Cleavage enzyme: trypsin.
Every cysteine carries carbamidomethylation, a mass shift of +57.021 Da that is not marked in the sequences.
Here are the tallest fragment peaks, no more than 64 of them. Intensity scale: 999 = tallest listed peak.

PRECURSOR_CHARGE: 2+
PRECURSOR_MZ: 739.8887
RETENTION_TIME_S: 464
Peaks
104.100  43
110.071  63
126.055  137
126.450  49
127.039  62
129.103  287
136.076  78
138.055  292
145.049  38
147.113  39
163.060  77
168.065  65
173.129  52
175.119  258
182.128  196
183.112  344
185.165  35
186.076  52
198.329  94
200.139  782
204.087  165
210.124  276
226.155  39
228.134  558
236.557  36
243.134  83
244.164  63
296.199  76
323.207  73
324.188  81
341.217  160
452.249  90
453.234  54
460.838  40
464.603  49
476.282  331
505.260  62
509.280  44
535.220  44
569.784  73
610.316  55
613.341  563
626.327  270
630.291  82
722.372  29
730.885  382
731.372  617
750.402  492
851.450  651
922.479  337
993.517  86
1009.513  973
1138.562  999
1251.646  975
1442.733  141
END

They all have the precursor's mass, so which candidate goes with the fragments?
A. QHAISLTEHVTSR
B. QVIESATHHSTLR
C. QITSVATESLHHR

B, namely QVIESATHHSTLR. The matched b and y ions number 1 for A, 14 for B and 1 for C.

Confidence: firm, 99%
Fragment assignments:
110.071  Imm-H
175.119  y1
200.139  a2
210.124  b2-H2O
228.134  b2
243.134  int(IE)
323.207  b3-H2O
324.188  b3-NH3
341.217  b3
452.249  b4-H2O
453.234  b4-NH3
476.282  y4
505.260  y9²⁺
569.784  y10²⁺
610.316  b6-H2O
613.341  y5
626.327  y11²⁺
730.885  p-H2O²⁺
731.372  p-NH3²⁺
750.402  y6
851.450  y7
922.479  y8
1009.513  y9
1138.562  y10
1251.646  y11